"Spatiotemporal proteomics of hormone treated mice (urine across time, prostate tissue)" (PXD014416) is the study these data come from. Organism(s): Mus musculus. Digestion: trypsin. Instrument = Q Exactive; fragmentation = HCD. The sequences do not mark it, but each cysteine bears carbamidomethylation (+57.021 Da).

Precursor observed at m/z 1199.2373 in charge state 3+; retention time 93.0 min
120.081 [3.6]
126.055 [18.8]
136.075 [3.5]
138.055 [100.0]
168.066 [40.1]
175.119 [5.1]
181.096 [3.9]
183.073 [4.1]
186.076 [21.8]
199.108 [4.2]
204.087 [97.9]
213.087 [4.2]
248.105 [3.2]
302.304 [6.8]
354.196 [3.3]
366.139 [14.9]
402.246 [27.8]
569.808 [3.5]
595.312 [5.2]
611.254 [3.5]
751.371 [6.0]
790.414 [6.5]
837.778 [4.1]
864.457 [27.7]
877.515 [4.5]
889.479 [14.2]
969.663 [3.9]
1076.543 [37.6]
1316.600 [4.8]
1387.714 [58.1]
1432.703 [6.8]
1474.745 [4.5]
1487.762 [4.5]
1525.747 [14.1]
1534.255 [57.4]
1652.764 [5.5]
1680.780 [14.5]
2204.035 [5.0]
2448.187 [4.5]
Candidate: RIEEYVVN(+730.26)CSQVPTLPDISFDLGGR picked at isotope +1
Probability correct: 90%
Elemental formula: C153H244N36O61S
Calculated mass: 3593.6818 Da
Bonds covered: 9 of 24
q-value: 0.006
Species: Mus musculus
Observed mass: 3594.690 Da (M+1 peak)
Order not shown by the fragments: R1-V6, N8-V12, P13-T14, P16-D17, S19-D21, L22-G24
Fragment assignments:
120.081 [3.6] [imm. F]
126.055 [18.8] [?]
136.075 [3.5] [imm. Y]
138.055 [100.0] [oxonium HexNAc fragment]
168.066 [40.1] [oxonium HexNAc-2H2O]
175.119 [5.1] [y1]
181.096 [3.9] [internal PT-H2O]
183.073 [4.1] [?]
186.076 [21.8] [oxonium HexNAc-H2O]
199.108 [4.2] [internal PT]
204.087 [97.9] [oxonium HexNAc]
213.087 [4.2] [internal PD]
248.105 [3.2] [?]
302.304 [6.8] [?]
354.196 [3.3] [?]
366.139 [14.9] [oxonium HexHexNAc]
402.246 [27.8] [y4]
569.808 [3.5] [?]
595.312 [5.2] [y11++]
611.254 [3.5] [?]
751.371 [6.0] [y7]
790.414 [6.5] [b6]
837.778 [4.1] [?]
864.457 [27.7] [y8]
877.515 [4.5] [?]
889.479 [14.2] [b7]
969.663 [3.9] [?]
1076.543 [37.6] [y10]
1316.600 [4.8] [?]
1387.714 [58.1] [y13]
1432.703 [6.8] [Y0++]
1474.745 [4.5] [?]
1487.762 [4.5] [?]
1525.747 [14.1] [?]
1534.255 [57.4] [Y1++]
1652.764 [5.5] [?]
1680.780 [14.5] [?]
2204.035 [5.0] [?]
2448.187 [4.5] [y22-H2O]